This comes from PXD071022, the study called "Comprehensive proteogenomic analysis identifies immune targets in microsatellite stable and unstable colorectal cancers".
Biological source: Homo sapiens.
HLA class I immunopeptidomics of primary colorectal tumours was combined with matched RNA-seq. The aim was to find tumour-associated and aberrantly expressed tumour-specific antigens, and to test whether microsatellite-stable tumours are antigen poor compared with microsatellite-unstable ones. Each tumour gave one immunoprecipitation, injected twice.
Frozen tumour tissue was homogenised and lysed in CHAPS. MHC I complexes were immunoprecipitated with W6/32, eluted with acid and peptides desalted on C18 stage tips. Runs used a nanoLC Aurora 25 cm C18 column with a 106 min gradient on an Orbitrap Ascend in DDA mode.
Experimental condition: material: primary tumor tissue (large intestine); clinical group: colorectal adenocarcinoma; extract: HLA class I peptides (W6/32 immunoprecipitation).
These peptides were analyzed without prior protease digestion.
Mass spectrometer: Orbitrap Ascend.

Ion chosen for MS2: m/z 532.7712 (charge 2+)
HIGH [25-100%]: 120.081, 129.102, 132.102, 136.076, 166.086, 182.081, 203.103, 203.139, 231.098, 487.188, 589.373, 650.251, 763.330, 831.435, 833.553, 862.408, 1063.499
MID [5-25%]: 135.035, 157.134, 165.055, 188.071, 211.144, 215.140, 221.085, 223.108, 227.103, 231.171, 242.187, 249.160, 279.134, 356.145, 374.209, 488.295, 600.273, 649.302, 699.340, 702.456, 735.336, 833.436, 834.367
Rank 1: YPEEMIVAL
Match confidence: high
PTMs: none
Elemental formula: C49H77N9O15S
Calculated monoisotopic mass: 1063.5260 Da
Precursor mass error: +1.7 ppm
Bonds covered: 4 of 8
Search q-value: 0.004
Protein: Regulation of nuclear pre-mRNA domain-containing protein 2 (RPRD2, Q5VT52)
Residues: 133-141
Neutral mass: 1063.528 Da
Order not shown by the fragments: Y1-M5
Fragment assignments: b6 (763.330) | y1 (132.102) | y2 (203.139) | b7 (862.408) | immonium Y (136.076) | b5 (650.251) | int(PEEM) (487.188) | int(PEE) (356.145) | int(PEEMI) (600.273) | int(PEEMIV) (699.340) | a6 (735.336)